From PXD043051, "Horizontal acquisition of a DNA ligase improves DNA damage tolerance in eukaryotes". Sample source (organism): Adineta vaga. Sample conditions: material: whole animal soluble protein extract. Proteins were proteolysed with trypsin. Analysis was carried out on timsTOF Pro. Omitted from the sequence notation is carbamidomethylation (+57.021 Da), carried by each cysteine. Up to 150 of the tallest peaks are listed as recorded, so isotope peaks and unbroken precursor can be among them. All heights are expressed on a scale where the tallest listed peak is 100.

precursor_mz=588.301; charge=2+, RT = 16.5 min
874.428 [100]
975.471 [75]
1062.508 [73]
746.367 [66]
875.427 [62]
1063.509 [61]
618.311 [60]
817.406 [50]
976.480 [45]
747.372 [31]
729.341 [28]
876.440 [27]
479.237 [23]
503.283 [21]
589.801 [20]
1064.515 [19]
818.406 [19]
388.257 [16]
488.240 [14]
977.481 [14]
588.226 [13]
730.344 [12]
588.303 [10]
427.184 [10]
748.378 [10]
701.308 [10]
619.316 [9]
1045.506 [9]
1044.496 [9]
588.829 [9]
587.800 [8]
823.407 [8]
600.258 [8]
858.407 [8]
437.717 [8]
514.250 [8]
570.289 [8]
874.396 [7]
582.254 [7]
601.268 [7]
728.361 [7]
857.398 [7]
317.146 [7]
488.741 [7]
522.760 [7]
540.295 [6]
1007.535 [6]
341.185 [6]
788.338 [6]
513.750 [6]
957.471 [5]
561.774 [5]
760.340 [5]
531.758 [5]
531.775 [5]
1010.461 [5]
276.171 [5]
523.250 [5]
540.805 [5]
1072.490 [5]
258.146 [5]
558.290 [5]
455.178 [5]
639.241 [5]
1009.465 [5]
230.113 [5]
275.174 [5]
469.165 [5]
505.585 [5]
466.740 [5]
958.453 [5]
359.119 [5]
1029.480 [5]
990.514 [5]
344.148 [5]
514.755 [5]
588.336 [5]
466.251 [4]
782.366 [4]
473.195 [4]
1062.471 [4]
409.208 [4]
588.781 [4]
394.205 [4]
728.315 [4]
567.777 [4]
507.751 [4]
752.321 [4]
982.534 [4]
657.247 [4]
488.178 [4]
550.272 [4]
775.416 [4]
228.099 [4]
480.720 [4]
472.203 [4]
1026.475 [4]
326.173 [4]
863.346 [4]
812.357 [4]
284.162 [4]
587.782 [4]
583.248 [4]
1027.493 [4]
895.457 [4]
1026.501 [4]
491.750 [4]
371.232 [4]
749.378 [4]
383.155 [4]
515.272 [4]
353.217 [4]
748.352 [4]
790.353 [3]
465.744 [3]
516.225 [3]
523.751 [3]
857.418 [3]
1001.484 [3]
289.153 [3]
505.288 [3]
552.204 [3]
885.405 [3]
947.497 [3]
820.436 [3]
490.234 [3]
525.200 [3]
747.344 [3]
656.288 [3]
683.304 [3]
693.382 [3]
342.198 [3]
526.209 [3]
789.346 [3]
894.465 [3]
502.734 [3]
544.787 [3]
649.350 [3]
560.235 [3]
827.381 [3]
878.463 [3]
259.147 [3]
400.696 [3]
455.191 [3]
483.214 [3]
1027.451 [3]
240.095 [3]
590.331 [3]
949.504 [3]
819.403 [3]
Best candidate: ISTGAQDDLQK
Reliability: 99%
PTMs: none | Formula: C48H82N14O20 | Backbone bonds with an ion: 10 of 10 | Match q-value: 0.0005
Peak labels: 874.43 y8, 975.47 y9, 1062.51 y10, 746.37 y6, 875.43 y8 iso1, 1063.51 y10 iso1, 618.31 y5, 817.41 y7, 976.48 y9 iso1, 747.37 y6 iso1, 729.34 y6-NH3, 479.24 y9-H2O++, 503.28 y4, 1064.52 y10 iso2, 818.41 y7 iso1, 388.26 y3, 488.24 y9++, 977.48 y9 iso2, 730.34 y6-NH3 iso1, 588.30 p++, 748.38 y6 iso2, 619.32 y5 iso1, 1045.51 y10-H2O iso1, 1044.50 y10-H2O, 437.72 y8++, 728.36 y6-H2O, 857.40 y8-NH3, 317.15 int. STGA, 488.74 y9++ iso1, 341.19 b4-H2O, 788.34 b8, 957.47 y9-H2O, 531.76 y10++, 523.25 y10-NH3++, 258.15 y2-NH3, 558.29 b6, 230.11 int. TGA, 275.17 y2, 958.45 y9-NH3, 359.12 int. QDD, 1029.48 b10, 344.15 int. DDL, 409.21 y7++, 472.20 int. QDDL, 284.16 b3-H2O, 371.23 y3-NH3, 749.38 y6 iso3, 523.75 y10-NH3++ iso1, 656.29 b7-NH3, 789.35 b8 iso1, 400.70 y7-NH3++, 819.40 y7 iso2